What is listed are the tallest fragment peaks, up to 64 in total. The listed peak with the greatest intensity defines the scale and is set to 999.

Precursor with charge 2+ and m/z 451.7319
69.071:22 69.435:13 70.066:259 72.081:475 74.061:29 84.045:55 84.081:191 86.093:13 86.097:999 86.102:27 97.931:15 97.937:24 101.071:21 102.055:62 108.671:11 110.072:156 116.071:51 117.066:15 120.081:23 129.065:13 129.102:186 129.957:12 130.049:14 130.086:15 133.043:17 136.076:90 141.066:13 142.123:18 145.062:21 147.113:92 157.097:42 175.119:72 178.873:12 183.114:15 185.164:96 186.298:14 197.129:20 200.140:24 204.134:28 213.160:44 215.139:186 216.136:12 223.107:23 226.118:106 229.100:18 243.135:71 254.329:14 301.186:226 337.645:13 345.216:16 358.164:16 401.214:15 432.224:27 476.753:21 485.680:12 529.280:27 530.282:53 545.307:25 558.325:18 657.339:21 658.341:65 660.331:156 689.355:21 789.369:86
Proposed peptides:
1) IEDLQER (prob. 95%)
Calculated mass: 901.4505 Da; Matched intensity: 39%; Protein match: Tropomyosin 3 (Q0ZDL9); Protein positions: 183-189; Organism: Nematostella vectensis; Observed mass: 901.449 Da
Ions assigned:
y1 175.12
y3 432.22
y4 545.31
y5 660.33
y6 789.37
b2 243.14
b3 358.16
a2 215.14
immonium E-18 84.05
immonium L/I 86.10
immonium Q 101.07
immonium E 102.06

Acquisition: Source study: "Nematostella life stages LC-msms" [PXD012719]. The sample under study is from Nematostella vectensis. The protease used was trypsin. The peptide ions were fragmented by HCD; the mass spectrometer was Q Exactive.